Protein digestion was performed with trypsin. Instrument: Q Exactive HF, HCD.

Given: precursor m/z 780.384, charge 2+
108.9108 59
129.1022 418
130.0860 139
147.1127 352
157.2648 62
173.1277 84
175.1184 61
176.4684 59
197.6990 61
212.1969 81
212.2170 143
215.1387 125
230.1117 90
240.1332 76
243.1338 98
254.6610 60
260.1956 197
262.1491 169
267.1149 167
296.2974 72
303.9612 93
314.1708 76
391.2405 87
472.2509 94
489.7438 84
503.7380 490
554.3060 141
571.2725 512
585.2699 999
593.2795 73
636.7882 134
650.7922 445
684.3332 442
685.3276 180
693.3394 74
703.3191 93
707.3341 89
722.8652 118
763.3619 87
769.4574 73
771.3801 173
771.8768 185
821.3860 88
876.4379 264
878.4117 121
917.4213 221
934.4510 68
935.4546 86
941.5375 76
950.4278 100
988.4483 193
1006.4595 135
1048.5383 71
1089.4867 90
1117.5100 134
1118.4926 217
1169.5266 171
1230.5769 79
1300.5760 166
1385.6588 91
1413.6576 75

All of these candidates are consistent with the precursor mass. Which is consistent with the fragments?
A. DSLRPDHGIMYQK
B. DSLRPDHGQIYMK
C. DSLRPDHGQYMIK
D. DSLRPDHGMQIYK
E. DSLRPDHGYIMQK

C, peptide DSLRPDHGQYMIK. How many b and y ions match? 9 for A, 12 for B, 18 for C, 9 for D and 9 for E.

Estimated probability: 99%
Fragment matches: 147.1127 [y1] | 260.1956 [y2] | 391.2405 [y3] | 554.3060 [y4] | 876.4379 [y7] | 722.8652 [y12 2+] | 472.2509 [b4] | 684.3332 [b6] | 821.3860 [b7] | 878.4117 [b8] | 1006.4595 [b9] | 503.7380 [b9 2+] | 1169.5266 [b10] | 585.2699 [b10 2+] | 1300.5760 [b11] | 650.7922 [b11 2+] | 1413.6576 [b12] | 707.3341 [b12 2+] | 129.1022 [y1-H2O] | 130.0860 [y1-NH3] | 988.4483 [b9-H2O] | 1385.6588 [a12] | 771.3801 [parent-H2O 2+] | 771.8768 [parent-NH3 2+]